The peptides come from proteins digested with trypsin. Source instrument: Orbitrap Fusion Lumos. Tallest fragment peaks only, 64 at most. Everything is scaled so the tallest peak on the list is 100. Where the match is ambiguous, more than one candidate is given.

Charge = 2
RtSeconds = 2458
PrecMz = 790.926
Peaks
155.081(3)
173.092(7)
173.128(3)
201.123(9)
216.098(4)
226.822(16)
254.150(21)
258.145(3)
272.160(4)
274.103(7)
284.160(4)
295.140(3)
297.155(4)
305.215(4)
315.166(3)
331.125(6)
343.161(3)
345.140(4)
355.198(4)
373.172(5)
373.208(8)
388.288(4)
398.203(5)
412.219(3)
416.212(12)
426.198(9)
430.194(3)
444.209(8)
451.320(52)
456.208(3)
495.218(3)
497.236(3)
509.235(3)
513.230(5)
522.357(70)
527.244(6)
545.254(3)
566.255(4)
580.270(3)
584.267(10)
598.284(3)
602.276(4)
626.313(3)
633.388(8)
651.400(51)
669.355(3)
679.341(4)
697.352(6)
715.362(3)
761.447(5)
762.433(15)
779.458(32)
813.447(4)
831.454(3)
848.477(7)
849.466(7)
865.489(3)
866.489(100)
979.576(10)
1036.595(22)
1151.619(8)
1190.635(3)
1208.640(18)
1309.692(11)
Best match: ATVTGDGLSQEAK[TMTpro], confident, 99%
Elemental formula: C60[13C]7H114N16[15N]2O25; Theoretical neutral mass: 1579.8378 Da; Matched intensity: 82%; Cleavages seen: 11 of 12; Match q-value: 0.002; Order taken from the database: A1-T2
Fragment assignments:
| m/z | ion |
|---|---|
| 155.081 | b2-H2O |
| 173.092 | b2 |
| 173.128 | int(TV-CO) |
| 201.123 | int(TV) |
| 216.098 | int(SQ) |
| 254.150 | b3-H2O |
| 258.145 | int(VTG) |
| 272.160 | b3 |
| 274.103 | int(TGD) |
| 305.215 | whole tag |
| 331.125 | int(TGDG) |
| 343.161 | int(GDGL) |
| 345.140 | int(SQE) |
| 355.198 | b4-H2O |
| 373.172 | int(VTGD) |
| 373.208 | b4 |
| 412.219 | b5-H2O |
| 451.320 | y1 |
| 522.357 | y2 |
| 527.244 | b6-H2O |
| 545.254 | b6 |
| 584.267 | b7-H2O |
| 602.276 | b7 |
| 633.388 | y3-H2O |
| 651.400 | y3 |
| 697.352 | b8-H2O |
| 715.362 | b8 |
| 761.447 | y4-H2O |
| 762.433 | y4-NH3 |
| 779.458 | y4 |
| 848.477 | y5-H2O |
| 849.466 | y5-NH3 |
| 866.489 | y5 |
| 979.576 | y6 |
| 1036.595 | y7 |
| 1151.619 | y8 |
| 1190.635 | y9-H2O |
| 1208.640 | y9 |
| 1309.692 | y10 |